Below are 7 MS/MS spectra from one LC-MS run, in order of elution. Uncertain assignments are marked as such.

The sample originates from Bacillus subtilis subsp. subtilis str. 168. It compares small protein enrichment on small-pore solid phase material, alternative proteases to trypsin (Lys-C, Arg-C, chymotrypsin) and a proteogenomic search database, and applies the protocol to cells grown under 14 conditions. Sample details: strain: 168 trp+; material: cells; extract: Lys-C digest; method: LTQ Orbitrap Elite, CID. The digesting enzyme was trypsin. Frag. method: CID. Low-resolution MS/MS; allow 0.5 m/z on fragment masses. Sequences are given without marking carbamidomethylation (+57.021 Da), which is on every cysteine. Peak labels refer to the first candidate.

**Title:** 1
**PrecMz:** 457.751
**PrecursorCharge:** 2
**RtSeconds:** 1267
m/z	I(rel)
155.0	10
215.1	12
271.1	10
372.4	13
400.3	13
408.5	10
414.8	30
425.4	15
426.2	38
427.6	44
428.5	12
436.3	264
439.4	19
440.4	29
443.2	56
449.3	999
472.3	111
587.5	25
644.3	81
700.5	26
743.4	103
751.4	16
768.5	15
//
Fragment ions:
y4	472.3
y5	587.5
y6	644.3
y7	743.4
b4	443.2
b4-17	426.2
Leading candidate: (+43.01)-KVGDPVEK - 80%; K(+43.01)VGDPVEK - 5%
Organism: Bacillus subtilis

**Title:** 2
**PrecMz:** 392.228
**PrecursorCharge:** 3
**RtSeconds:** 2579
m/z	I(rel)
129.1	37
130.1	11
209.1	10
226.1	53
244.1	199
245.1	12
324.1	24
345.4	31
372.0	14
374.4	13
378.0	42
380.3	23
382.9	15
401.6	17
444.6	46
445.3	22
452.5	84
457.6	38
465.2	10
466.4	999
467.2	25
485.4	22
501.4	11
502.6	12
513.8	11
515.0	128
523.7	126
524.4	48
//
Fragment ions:
y2	244.1
b5^2	345.4
b7^2	466.4
b8^2	515.0
y2-18	226.1
Leading candidate: (+43.01)-IRGYRIEPK - 80%

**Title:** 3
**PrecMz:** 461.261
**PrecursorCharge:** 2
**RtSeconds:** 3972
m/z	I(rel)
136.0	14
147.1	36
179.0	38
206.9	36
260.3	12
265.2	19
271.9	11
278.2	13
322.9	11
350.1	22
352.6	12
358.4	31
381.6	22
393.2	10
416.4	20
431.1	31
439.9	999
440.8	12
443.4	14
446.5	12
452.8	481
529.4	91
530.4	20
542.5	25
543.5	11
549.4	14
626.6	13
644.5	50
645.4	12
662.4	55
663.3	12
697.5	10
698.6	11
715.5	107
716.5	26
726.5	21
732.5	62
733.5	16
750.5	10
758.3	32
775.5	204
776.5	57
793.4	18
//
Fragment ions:
y1	147.1
y4	529.4
y5	644.5
y6	715.5
y6^2	358.4
b5	662.4
b6	775.5
b6-17	758.3
a1	179.0
y4+i	530.4
b5+i	663.3
y6+i	716.5
b6+i	776.5
Leading candidate: (+43.01)-YADRLLK - 85%
PTMs: carbamylation on the N-terminus; Calculated mass: 920.5080 Da; Cleavages seen: 5 of 6; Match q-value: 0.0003; Organism: Bacillus subtilis

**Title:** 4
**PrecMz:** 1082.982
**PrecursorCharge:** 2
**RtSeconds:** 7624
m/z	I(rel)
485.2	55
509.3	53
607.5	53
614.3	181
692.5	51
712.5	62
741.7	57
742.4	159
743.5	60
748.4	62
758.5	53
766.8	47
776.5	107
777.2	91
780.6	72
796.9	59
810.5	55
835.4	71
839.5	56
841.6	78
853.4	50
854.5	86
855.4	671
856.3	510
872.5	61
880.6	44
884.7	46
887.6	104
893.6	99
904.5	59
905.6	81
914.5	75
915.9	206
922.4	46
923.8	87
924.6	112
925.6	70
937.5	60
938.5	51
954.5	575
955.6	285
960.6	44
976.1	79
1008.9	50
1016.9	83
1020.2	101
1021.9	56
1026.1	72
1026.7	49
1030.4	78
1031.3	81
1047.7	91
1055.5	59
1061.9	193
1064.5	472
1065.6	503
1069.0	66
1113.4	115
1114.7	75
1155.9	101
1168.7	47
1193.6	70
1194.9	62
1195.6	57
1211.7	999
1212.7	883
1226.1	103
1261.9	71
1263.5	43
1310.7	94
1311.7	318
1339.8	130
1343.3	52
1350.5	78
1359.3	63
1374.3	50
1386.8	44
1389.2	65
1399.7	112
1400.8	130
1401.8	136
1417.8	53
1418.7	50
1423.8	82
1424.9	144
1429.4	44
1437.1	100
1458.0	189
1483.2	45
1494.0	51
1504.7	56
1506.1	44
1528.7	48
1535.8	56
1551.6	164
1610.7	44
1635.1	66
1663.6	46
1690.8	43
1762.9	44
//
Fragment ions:
y7	776.5
y8	904.5
y9	1064.5
y10	1211.7
y11	1310.7
y12	1423.8
y12^2	712.5
b3	485.2
b4	614.3
b5	742.4
b6	855.4
b7	954.5
b11	1504.7
y7-18	758.5
y10-18	1193.6
b7-17	937.5
b5+i	743.5
b7+i	955.6
y10+i	1212.7
Leading candidate: (+43.01)-YDYEQLVFCQDEQSGLK - 90%
PTMs: carbamylation on the N-terminus; Calculated mass: 2163.9419 Da; Cleavages seen: 9 of 16; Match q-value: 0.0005; Organism: Bacillus subtilis

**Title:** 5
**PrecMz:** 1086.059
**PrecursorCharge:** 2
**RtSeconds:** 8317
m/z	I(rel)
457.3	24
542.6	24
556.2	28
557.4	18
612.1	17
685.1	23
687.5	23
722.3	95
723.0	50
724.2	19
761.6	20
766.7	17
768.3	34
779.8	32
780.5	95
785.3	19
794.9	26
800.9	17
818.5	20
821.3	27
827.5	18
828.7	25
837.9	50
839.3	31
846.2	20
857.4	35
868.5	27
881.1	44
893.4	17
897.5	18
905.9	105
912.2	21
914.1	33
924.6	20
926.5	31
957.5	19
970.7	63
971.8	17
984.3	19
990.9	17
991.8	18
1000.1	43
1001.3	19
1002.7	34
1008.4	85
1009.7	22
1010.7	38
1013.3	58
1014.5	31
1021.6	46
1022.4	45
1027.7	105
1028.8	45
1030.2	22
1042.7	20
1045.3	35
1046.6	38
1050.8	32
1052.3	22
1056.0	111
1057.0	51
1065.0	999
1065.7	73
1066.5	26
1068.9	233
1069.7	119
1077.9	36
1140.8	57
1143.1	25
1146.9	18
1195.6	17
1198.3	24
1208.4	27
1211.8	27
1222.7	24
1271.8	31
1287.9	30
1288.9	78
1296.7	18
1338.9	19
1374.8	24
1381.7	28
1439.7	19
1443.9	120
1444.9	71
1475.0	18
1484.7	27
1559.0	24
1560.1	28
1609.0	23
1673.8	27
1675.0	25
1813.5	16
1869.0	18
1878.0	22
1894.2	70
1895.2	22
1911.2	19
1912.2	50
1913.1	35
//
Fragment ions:
y8	970.7
y9	1027.7
y10	1140.8
y11	1287.9
y13	1443.9
y13^2	722.3
y14	1559.0
y15	1673.8
y19^2	1008.4
y9-17	1010.7
b8-17	768.3
b18-17	1894.2
y8+i	971.8
y9+i	1028.8
y13+i	1444.9
y14+i	1560.1
y15+i	1675.0
b18-17+i	1895.2
Leading candidate: (+43.01)-IGNGLDDGVFLGPVIREDNK - 85%
PTMs: carbamylation on the N-terminus; Calculated mass: 2170.1018 Da; Cleavages seen: 8 of 19; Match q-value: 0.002; Organism: Bacillus subtilis

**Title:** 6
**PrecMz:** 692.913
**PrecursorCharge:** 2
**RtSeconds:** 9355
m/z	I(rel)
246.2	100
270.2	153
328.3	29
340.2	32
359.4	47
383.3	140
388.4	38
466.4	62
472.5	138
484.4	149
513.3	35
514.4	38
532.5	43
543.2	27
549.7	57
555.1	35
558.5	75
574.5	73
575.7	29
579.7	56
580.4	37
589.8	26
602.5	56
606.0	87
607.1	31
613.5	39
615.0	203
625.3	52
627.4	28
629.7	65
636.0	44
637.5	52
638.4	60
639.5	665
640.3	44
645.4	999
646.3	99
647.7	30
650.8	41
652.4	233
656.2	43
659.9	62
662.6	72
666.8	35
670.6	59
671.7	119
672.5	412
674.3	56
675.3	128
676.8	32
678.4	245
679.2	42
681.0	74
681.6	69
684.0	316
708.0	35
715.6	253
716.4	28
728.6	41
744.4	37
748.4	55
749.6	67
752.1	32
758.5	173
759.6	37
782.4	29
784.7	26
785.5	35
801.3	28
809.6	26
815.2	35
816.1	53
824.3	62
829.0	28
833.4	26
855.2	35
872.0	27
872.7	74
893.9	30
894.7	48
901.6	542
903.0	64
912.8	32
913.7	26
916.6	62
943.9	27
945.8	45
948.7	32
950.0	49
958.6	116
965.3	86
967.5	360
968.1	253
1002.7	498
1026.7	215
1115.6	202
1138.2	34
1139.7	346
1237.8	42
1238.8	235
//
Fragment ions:
y2	246.2
y3	359.4
y4	472.5
y6	715.6
y7	901.6
y8	1002.7
y9	1115.6
y10^2	615.0
b2	270.2
b3	383.3
b4	484.4
b5	670.6
b6	785.5
b8	1026.7
b9	1139.7
b10	1238.8
y10-18^2	606.0
b4-18	466.4
b5-18	652.4
precursor-18^2	684.0
Leading candidate: (+43.01)-LILTWDQLIVK - 90%
PTMs: carbamylation on the N-terminus; Calculated mass: 1383.8126 Da; Cleavages seen: 10 of 10; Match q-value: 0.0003; Organism: Bacillus subtilis

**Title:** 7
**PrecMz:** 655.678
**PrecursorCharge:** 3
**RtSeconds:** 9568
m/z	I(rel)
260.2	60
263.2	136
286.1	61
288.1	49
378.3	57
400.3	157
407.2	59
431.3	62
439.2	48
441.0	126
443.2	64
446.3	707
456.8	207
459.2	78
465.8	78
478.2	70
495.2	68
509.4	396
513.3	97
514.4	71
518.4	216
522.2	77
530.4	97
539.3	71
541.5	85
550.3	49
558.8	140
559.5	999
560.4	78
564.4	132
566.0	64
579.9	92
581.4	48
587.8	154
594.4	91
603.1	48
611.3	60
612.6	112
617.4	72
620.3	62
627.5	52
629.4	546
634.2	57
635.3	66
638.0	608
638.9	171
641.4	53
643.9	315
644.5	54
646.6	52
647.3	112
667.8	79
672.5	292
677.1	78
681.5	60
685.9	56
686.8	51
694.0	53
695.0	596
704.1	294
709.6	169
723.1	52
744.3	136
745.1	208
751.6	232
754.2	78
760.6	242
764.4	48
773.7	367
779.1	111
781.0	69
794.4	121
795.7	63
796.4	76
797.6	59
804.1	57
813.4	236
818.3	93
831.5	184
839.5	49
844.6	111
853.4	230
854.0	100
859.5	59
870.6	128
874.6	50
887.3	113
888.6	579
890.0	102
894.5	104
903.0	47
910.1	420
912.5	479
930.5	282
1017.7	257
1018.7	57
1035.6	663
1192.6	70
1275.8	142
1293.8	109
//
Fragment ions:
y4	446.3
y5	559.5
y6	672.5
y7	773.7
y8	888.6
y9	1035.6
y9^2	518.4
y14^2	754.2
y15^2	839.5
y16^2	890.0
b3	288.1
b4	459.2
b5	530.4
b6	629.4
b7	744.3
b8	831.5
b9	930.5
b9^2	465.8
b10^2	539.3
b11	1192.6
b12	1293.8
b12^2	647.3
b13^2	704.1
b14^2	760.6
b15^2	818.3
b16^2	853.4
b17^2	910.1
y5-18	541.5
y8-18	870.6
y9-18	1017.7
y9-18^2	509.4
y13-18^2	709.6
y14-18^2	745.1
b5-17	513.3
b8-18	813.4
b9-18^2	456.8
b13-18^2	695.0
b14-18^2	751.6
b16-18^2	844.6
a4	431.3
y5+i	560.4
y9-18+i	1018.7
Leading candidate: DATK(+43.01)AVDSVFDTILDALK - 85%
PTMs: carbamylation on K4; Calculated mass: 1964.0102 Da; Cleavages seen: 16 of 17; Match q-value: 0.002; Organism: Bacillus subtilis